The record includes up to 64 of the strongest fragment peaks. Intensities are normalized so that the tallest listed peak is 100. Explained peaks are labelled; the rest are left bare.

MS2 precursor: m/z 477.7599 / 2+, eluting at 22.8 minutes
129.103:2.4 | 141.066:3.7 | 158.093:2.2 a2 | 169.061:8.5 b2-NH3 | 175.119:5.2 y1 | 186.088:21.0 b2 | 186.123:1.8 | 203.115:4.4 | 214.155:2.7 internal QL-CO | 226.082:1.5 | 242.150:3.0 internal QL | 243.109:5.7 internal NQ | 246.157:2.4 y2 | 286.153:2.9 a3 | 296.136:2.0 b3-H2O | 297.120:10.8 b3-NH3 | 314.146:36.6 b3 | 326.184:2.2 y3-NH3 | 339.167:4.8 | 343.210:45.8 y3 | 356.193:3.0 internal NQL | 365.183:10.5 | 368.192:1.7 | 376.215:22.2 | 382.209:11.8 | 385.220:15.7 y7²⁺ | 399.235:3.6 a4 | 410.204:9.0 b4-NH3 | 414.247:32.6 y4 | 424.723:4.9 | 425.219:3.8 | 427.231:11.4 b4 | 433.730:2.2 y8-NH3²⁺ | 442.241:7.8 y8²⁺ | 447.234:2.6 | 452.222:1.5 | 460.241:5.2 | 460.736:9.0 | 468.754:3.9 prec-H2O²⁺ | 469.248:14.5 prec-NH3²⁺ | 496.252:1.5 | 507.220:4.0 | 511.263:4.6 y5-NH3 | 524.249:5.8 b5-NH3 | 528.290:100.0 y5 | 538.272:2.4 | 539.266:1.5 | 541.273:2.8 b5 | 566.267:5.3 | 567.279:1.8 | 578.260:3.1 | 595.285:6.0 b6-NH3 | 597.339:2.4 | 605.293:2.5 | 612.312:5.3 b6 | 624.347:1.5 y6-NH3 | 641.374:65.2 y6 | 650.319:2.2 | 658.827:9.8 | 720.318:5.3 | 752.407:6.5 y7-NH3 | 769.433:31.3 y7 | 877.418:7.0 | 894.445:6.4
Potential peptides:
1. ANQLNAPAR - 99%
Mods: none
Formula: C39H67N15O13
Calculated monoisotopic mass: 953.5043 Da
Explained intensity: 77%
Backbone bonds with an ion: 8 of 8
Protein match: Ameloblastin (AMBN, Q9NP70)
Protein positions: 248-256
Measured neutral mass: 953.505 Da

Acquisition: Species: Homo sapiens. Ion dissociation was performed by HCD.